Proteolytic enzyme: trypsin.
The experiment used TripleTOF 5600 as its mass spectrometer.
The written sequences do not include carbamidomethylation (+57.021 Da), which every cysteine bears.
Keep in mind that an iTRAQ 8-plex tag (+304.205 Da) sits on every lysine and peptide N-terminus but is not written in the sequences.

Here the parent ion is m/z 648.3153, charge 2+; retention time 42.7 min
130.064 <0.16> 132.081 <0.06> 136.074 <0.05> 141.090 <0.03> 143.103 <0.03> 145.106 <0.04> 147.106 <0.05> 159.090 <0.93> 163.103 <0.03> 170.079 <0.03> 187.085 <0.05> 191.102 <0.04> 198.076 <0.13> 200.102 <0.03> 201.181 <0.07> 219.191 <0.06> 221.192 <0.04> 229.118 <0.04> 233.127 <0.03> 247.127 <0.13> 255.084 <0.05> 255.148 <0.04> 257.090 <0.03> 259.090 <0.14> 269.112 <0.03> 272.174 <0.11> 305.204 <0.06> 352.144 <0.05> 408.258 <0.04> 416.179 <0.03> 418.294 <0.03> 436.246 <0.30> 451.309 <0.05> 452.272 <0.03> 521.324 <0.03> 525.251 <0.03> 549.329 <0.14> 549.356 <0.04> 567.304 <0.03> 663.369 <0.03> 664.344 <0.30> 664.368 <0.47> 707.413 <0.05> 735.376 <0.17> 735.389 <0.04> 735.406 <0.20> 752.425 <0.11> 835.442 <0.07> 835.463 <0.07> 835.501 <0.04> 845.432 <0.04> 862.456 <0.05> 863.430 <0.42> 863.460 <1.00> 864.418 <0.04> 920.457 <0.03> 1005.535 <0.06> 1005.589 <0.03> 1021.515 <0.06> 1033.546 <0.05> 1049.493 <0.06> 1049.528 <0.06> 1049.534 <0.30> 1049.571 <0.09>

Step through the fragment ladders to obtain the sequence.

A precursor at m/z 648.3153 with charge 2+ means a neutral mass of 1294.616 Da.

b ions, from the N-terminus, starting at a proton (1.007):
b1 436.246: +435.239 = M with the terminal +304.21
b2 549.329: +113.083 = L/I
b3 664.368: +115.039 = D
b4 735.406: +71.038 = A
b5 863.460: +128.054 = Q
b6 1049.534: +186.074 = W
Final b -> MH+ less water: 228.08 = a gap (could be M + P, or N + N, in either order)

So far the sequence reads MLDAQW(228.08 Da), with masses in place of the unread parts. Leu and Ile weigh the same, so both are written L.

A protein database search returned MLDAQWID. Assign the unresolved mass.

228.08 Da is ID, whose residues add up to 228.111.
Total: 1294.653 Da calculated, 1294.616 Da from the precursor.

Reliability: 0.99
Fragment matches:
159.09 → imm(W)
200.10 → int AQ
229.12 → y2-H2O+
247.13 → y2+
408.26 → a1+
436.25 → b1+
521.32 → a2+
549.33 → b2+
664.37 → b3+
707.41 → a4+
735.41 → b4+
835.46 → a5+
845.43 → b5-H2O+
863.46 → b5+
1049.53 → b6+